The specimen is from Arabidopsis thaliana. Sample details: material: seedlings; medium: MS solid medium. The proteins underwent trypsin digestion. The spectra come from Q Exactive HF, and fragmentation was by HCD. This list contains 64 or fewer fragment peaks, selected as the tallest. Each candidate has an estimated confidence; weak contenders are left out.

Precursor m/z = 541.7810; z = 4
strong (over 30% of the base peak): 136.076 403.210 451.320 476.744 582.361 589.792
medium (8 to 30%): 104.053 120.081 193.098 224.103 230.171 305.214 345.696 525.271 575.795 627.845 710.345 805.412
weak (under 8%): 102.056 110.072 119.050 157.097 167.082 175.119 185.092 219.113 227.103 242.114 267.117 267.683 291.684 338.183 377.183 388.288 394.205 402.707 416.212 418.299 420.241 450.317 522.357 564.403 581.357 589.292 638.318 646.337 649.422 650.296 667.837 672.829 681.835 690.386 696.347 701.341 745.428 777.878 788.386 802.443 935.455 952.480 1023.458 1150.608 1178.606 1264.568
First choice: (+304.21)-RNDDFPEPSGYMK(+304.21)
Probability correct: 99%
Not ruled out: none
Elemental formula: C83[13C]14H148N20[15N]4O29S | Theoretical neutral mass: 2163.0916 Da | Share of listed intensity explained: 78% | Backbone bonds with an ion: 10 of 12 | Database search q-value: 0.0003 | Neutral mass: 2163.095 Da
Annotation: 136.076 imm. Y, 451.320 y1, 589.792 b7 2+, 403.210 b4 2+, 582.361 y2, 476.744 b5 2+, 104.053 imm. M, 805.412 b4, 120.081 imm. F, 710.345 b10 2+, 305.214 cleaved tag, 224.103 int(PSG-H2O), 345.696 b3 2+, 525.271 b6 2+, 681.835 b9 2+, 701.341 b10-H2O 2+, 167.082 int(PS-H2O), 227.103 int(PE), 788.386 b4-NH3, 952.480 b5, 157.097 int(PS-CO), 242.114 int(PSG), 672.829 b9-H2O 2+, 638.318 b8 2+, 935.455 b5-NH3, 102.056 imm. E, 185.092 int(PS), 802.443 y4, 291.684 y2 2+, 690.386 b3, 394.205 b4-H2O 2+, 745.428 y3